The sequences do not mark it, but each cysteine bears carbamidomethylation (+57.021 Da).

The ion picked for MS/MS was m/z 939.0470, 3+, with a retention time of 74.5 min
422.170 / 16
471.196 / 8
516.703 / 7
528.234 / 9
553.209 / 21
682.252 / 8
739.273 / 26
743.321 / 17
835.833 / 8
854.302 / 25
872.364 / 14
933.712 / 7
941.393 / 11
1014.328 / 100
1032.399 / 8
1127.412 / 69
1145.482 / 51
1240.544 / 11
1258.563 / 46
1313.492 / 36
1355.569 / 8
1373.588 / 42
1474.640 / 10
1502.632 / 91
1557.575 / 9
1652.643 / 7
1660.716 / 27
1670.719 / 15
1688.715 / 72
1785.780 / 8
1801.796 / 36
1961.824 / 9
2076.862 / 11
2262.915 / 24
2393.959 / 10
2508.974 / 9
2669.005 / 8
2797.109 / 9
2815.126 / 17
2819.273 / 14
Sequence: RCPNSQECLLDEWICDGEMDCK
P(correct): 0.99
Not ruled out: none in contention
Elemental formula: C112H175N33O42S5 | Mass error: +0.6 ppm | Share of listed intensity explained: 94% | Backbone bonds with an ion: 17 of 21 | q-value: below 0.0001 | Neutral mass: 2814.119 Da | Order taken from the database: R1-N4, S5-Q6
Peak labels: y3+ at 422.170; y4+ at 553.209; y5+ at 682.252; y6+ at 739.273; y7+ at 854.302; y8+ at 1014.328; y9+ at 1127.412; y10+ at 1313.492; y12+ at 1557.575; y13++ at 835.833; b4+ at 528.234; b6+ at 743.321; b7+ at 872.364; b8+ at 1032.399; b8++ at 516.703; b9+ at 1145.482; b10+ at 1258.563; b11+ at 1373.588; b12+ at 1502.632; b13+ at 1688.715; b14+ at 1801.796; b15+ at 1961.824; b16+ at 2076.862; b18+ at 2262.915; b19+ at 2393.959; b20+ at 2508.974; b21+ at 2669.005; y13-H2O+ at 1652.643; b10-H2O+ at 1240.544; b11-H2O+ at 1355.569; b13-H2O+ at 1670.719; a12+ at 1474.640; a13+ at 1660.716; prec+ at 2815.126

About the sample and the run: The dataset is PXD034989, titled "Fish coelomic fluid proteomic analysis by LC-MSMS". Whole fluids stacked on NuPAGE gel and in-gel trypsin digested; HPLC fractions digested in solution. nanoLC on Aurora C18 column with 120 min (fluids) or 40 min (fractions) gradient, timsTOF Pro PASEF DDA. For digestion, trypsin was used. These spectra were measured on timsTOF Pro.